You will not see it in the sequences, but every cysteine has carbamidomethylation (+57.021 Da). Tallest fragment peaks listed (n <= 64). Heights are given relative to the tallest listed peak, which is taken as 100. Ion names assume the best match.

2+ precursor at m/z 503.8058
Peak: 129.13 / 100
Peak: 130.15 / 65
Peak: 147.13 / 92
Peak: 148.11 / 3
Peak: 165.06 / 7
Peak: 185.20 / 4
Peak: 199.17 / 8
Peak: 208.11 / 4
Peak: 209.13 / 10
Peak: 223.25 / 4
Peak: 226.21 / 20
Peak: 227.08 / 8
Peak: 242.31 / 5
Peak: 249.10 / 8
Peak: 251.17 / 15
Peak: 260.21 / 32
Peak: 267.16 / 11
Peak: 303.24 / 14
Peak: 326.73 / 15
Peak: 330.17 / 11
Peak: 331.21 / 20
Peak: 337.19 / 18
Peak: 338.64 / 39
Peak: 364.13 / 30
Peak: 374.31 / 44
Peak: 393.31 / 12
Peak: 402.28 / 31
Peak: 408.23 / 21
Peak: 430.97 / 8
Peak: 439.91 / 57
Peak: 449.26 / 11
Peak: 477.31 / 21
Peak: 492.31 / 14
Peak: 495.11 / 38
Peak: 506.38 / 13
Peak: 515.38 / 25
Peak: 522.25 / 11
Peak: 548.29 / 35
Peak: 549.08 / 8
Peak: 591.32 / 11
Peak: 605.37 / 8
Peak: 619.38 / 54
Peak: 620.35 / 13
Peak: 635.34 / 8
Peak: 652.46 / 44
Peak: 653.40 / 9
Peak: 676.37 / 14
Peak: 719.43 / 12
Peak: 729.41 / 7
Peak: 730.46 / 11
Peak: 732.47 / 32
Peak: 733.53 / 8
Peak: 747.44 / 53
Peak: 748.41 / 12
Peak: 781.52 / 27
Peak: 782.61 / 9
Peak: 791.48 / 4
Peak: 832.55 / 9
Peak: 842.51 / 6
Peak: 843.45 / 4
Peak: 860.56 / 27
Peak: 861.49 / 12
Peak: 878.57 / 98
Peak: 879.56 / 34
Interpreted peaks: 147.13 (y1); 260.21 (y2); 331.21 (y3); 402.28 (y4); 515.38 (y5); 652.46 (y6); 326.73 (y6^2); 781.52 (y7); 878.57 (y8); 439.91 (y8^2); 226.21 (b2); 492.31 (b4); 605.37 (b5); 303.24 (b5^2); 676.37 (b6); 747.44 (b7); 374.31 (b7^2); 860.56 (b8); 129.13 (y1-H2O); 242.31 (y2-H2O); 208.11 (b2-H2O); 209.13 (b2-NH3); 337.19 (b3-H2O); 729.41 (b7-H2O); 730.46 (b7-NH3); 842.51 (b8-H2O); 719.43 (a7); 832.55 (a8); 495.11 (parent-H2O^2); 653.40 (y6 M+1); 748.41 (b7 M+1); 782.61 (y7 M+1); 879.56 (y8 M+1)
Putative peptide: KPEHLAALK (99%)
Mass error: -0.1 ppm
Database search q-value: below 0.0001
Protein: Bifunctional purine biosynthesis protein PurH (purH, I7GFE4)
Protein positions: 85-93
Protein's organism: Mycolicibacterium smegmatis
Neutral mass: 1005.597 Da
Order taken from the database: none

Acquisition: The biological source of the sample is Mycolicibacterium smegmatis. enzyme=trypsin. MS instrument: Orbitrap Fusion. Fragment tolerance: 0.5 m/z.